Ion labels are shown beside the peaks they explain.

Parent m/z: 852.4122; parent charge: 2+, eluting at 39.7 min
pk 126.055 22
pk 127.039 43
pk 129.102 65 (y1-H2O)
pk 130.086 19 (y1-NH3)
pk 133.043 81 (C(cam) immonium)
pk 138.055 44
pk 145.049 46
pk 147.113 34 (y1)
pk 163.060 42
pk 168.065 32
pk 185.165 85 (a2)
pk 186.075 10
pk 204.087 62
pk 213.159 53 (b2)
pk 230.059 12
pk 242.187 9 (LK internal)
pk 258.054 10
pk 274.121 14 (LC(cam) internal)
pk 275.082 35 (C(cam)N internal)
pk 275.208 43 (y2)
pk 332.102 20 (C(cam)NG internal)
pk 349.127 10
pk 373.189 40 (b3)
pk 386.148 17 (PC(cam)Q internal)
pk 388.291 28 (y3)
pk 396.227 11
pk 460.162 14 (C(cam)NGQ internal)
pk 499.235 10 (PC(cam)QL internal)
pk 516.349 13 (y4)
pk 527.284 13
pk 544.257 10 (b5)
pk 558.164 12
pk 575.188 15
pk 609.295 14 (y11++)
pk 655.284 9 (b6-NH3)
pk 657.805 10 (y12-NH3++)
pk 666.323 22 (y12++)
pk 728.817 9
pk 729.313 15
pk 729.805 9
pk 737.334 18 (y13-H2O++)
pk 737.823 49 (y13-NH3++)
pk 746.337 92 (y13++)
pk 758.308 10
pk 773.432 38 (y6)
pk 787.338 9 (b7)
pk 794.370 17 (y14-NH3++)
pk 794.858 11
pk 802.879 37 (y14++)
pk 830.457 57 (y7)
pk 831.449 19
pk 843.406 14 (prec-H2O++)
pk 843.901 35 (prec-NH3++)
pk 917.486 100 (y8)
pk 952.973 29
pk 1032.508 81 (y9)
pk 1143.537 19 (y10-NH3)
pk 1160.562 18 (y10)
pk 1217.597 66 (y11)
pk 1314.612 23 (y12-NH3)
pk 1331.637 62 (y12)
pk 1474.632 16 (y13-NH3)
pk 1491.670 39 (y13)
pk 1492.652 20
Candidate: VLC(cam)NGQDSGPC(cam)QLKK [99%]
Modified residues: carbamidomethylation on C3 and carbamidomethylation on C11
Formula: C69H118N22O24S2
Calculated mass: 1702.8131 Da
Precursor error: -1.9 ppm
Share of listed intensity explained: 74%
Precursor neutral mass: 1702.810 Da

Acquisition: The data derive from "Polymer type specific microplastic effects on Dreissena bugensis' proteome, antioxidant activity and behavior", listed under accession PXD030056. Organism(s): Dreissena rostriformis bugensis. Sample conditions: material: digestive gland. Peptides were generated by digestion with trypsin. Mass spectrometer used: Q Exactive HF-X.